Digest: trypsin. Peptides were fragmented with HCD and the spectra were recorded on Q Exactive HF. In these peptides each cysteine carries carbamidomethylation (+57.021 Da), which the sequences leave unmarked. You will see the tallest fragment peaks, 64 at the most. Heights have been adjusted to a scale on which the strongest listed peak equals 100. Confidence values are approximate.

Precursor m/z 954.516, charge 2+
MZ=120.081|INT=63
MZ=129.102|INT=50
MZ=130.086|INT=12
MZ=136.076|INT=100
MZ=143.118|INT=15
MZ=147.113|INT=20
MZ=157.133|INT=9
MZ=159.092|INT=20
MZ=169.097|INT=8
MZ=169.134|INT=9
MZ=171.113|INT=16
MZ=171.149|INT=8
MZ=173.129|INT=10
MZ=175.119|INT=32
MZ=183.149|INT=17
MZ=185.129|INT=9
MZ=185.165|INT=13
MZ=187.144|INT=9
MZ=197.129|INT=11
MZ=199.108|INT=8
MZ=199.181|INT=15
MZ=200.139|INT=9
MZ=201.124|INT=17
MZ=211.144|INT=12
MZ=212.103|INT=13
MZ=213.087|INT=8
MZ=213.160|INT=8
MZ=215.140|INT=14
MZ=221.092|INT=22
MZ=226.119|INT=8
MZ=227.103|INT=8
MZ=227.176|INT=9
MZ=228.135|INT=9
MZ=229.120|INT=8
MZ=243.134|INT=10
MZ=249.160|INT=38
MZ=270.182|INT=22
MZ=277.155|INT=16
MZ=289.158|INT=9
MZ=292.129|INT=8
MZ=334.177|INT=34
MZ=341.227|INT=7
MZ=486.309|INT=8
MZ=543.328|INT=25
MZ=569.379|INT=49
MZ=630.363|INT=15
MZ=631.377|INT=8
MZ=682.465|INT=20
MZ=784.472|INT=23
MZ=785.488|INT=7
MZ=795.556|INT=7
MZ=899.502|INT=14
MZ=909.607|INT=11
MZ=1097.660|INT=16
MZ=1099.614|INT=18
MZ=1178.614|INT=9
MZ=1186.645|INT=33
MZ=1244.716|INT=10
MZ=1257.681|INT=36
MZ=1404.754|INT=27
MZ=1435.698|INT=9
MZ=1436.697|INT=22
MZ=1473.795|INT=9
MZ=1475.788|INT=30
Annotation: 175.119 is y1 +R | 486.309 is y4 +PIT | 543.328 is y5 +G | 784.472 is y7 +QI | 899.502 is y8 +D | 1099.614 is y10 +SL | 1186.645 is y11 +S | 1257.681 is y12 +A | 1404.754 is y13 +F | 1475.788 is y14 +A | 221.092 is b2 +YG | 334.177 is b3 +L | 143.118 is int(GL-CO) | 171.113 is int(GL) | 173.129 is int(SL-CO) | 183.149 is int(PI-CO) | 185.165 is int(LV-CO) | 187.144 is int(IT-CO) | 197.129 is int(IT-H2O) | 201.124 is int(SL) | 211.144 is int(PI) | 213.160 is int(LV) | 215.140 is int(IT) | 229.120 is int(LD) | 270.182 is int(GLV) | 120.081 is imm(F) | 136.076 is imm(Y)
Top hit: YGLVAFASSLDQIGPITR - 75% / YGLVAFASSLDQIGPLTR - 20%
The sequence fits with Ile and with Leu.
Measured neutral mass: 1907.017 Da